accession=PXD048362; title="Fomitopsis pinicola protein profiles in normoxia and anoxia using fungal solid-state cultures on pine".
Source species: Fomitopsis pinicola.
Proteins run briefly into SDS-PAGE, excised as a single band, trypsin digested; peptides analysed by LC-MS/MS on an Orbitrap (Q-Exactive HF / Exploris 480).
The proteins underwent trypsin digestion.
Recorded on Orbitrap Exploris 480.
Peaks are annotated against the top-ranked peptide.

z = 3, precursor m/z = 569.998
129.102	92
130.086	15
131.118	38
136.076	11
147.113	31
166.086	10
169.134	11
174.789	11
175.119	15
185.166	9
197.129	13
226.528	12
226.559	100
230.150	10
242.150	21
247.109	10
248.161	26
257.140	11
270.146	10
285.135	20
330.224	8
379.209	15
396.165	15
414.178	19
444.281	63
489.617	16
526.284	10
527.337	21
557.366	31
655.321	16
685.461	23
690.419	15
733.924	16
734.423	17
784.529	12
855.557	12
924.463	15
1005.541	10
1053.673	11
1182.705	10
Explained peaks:
- y1-H2O, 129.10
- y1-NH3, 130.09
- y1, 147.11
- internal-PV-CO, 169.13
- internal-PV, 197.13
- y2-H2O, 230.15
- b2, 242.15
- y2, 248.16
- internal-HF-CO, 257.14
- internal-PTA, 270.15
- internal-HF, 285.14
- b3, 379.21
- internal-HFE-H2O, 396.17
- internal-HFE, 414.18
- y4, 444.28
- y13+++, 489.62
- b4, 526.28
- y10++, 527.34
- y5, 557.37
- b5, 655.32
- y6, 685.46
- y13++, 733.92
- y13++ M+1, 734.42
- y7, 784.53
- y8, 855.56
- b8, 924.46
- y10, 1053.67
- y11, 1182.71
Peptide: LQHFEPTAVKIPVTK
P(correct): 99%
Elemental formula: C80H130N20O21
Calculated monoisotopic mass: 1706.9719 Da
Explained intensity: 70%
Bonds covered: 11 of 14
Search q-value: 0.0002
Source protein: Pyruvate decarboxylase (FOMPIDRAFT_1025354, S8DTF3)
Location: 357-371
Neutral mass: 1706.972 Da
Order taken from the database: L1-Q2, P6-T7, P12-V13